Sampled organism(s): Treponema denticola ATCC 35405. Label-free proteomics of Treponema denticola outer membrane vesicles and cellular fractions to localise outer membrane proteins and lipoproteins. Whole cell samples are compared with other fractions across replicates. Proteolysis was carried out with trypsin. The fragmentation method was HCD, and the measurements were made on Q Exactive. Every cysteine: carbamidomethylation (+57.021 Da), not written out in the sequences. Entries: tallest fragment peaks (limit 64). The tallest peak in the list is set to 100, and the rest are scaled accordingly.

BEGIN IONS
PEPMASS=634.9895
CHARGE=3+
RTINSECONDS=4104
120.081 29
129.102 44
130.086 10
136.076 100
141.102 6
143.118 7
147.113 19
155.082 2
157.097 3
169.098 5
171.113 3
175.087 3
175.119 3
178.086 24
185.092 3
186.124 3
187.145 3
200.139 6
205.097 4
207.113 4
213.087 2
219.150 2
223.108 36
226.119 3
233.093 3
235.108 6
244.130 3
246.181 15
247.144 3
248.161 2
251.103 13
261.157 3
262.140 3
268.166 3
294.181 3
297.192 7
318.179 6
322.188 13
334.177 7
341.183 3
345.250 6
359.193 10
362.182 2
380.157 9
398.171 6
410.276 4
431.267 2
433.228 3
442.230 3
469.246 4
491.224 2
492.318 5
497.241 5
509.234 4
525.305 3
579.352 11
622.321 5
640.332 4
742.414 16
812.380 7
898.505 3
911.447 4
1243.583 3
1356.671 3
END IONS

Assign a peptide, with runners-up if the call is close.
YSPAKLDDDGVYSFVVK (prob. 0.99)

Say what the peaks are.
120.081 (imm. F), 129.102 (y1-H2O), 130.086 (y1-NH3), 136.076 (imm. Y), 141.102 (int PA-CO), 147.113 (y1), 157.097 (int GV), 169.098 (int PA), 185.092 (int SP), 200.139 (int AK), 207.113 (int SF-CO), 219.150 (int FV-CO), 223.108 (a2), 233.093 (b2-H2O), 235.108 (int SF), 246.181 (y2), 247.144 (int FV), 251.103 (b2), 297.192 (int PAK), 334.177 (int SFV), 345.250 (y3), 398.171 (int YSF), 410.276 (int PAKL), 492.318 (y4), 497.241 (int VYSF), 525.305 (int PAKLD), 579.352 (y5), 640.332 (int PAKLDD), 742.414 (y6), 898.505 (y8), 1243.583 (y11), 1356.671 (y12)

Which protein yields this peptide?
peptidylprolyl isomerase (TDE_2391, Q73JM6), residues 208 to 224.

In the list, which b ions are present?
b2.